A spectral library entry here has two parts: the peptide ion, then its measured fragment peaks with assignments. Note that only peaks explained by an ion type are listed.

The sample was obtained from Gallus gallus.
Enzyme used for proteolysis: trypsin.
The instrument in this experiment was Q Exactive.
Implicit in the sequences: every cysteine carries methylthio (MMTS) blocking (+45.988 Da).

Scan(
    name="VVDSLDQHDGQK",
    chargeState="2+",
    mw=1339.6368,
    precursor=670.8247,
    peakList=[(110.0718,199,"immonium H"),(129.1018,381,"y1-H2O"),(147.1129,257,"y1"),(171.1492,1000,"a2"),(199.1443,348,"b2"),(201.1232,175,"internal-SL"),(229.1179,151,"internal-LD"),(253.0935,52,"internal-HD"),(314.1708,162,"b3"),(332.1911,156,"y3"),(383.1919,83,"b4-H2O"),(401.2028,59,"b4"),(438.1721,69,"internal-QHDG"),(447.2184,179,"y4"),(514.2437,224,"y9(2+)"),(571.7543,211,"y10(2+)"),(584.2830,245,"y5"),(621.2898,197,"y11(2+)"),(695.3109,216,"y6-NH3"),(712.3344,170,"y6"),(827.3635,311,"y7"),(940.4435,162,"y8"),(1027.4816,305,"y9"),(1124.4847,135,"y10-H2O"),(1142.5040,735,"y10")]
)
Est. probability: 0.99

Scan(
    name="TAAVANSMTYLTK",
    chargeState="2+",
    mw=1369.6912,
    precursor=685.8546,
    peakList=[(104.0531,125,"immonium M"),(136.0757,311,"immonium Y"),(145.0972,481,"a2"),(147.1130,331,"y1"),(173.0947,1000,"b2"),(244.1323,937,"b3"),(524.3077,143,"y4"),(957.4694,320,"y8"),(1011.4768,125,"y9-NH3"),(1028.5040,717,"y9"),(1127.5807,286,"y10"),(1198.6144,138,"y11")]
)
Est. probability: 0.99

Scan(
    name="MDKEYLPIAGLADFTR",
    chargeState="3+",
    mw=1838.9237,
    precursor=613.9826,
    peakList=[(104.0532,144,"immonium M"),(120.0811,339,"immonium F"),(136.0759,254,"immonium Y"),(175.1191,227,"y1"),(423.2349,231,"y3"),(439.2101,311,"b7(2+)"),(530.7924,137,"y10(2+)"),(538.2623,324,"y4"),(609.2999,679,"y5"),(722.3813,169,"y6"),(779.3973,912,"y7"),(850.4431,1000,"y8"),(990.4926,111,"b8"),(1118.5439,144,"b10")]
)
Est. probability: 0.99